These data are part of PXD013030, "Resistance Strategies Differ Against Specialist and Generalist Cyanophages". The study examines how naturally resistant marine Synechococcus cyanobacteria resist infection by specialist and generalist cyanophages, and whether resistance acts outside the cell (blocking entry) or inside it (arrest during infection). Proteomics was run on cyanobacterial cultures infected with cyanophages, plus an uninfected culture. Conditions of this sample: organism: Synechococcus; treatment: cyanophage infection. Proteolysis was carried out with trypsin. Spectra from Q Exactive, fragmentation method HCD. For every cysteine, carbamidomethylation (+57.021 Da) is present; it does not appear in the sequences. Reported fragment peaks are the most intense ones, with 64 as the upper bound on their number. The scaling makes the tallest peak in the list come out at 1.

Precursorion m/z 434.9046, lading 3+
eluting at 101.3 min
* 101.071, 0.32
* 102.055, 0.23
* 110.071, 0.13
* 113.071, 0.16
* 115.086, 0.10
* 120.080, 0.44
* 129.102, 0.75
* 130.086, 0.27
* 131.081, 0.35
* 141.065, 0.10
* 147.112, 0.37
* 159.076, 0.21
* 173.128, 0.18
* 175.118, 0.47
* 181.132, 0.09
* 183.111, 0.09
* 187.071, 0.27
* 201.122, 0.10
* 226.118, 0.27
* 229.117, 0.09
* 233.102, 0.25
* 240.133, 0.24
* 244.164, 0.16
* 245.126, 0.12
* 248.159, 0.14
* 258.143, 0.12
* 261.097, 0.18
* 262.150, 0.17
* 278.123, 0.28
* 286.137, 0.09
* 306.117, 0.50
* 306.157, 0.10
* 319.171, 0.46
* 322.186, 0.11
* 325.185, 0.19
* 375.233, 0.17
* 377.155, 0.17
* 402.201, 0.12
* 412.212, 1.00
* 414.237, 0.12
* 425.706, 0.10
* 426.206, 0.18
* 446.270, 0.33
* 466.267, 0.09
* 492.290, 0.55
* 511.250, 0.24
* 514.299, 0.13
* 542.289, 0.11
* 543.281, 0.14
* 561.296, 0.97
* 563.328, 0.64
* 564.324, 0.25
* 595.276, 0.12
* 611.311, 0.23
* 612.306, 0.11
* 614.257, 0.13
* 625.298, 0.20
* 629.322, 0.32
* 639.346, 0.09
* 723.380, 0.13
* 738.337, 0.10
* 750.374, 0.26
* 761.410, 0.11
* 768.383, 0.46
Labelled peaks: [(101.071, "Q immonium"), (102.055, "E immonium"), (175.118, "y1"), (240.133, "b2-H2O"), (245.126, "y2-NH3"), (258.143, "b2"), (262.150, "y2"), (286.137, "EGV internal"), (306.157, "b6-H2O^2+"), (375.233, "y3"), (414.237, "b4"), (446.270, "y4"), (514.299, "a5"), (542.289, "b5"), (543.281, "y5-H2O"), (561.296, "y5"), (611.311, "b6-H2O"), (629.322, "b6"), (761.410, "y7")]
Proposed peptides: {"KEGVQSIDALSR": "99%"}
Mods: none; Calculated mass: 1301.6939 Da; Precursor mass error: -1.5 ppm; Explained intensity: 28%; Bonds covered: 9 of 11; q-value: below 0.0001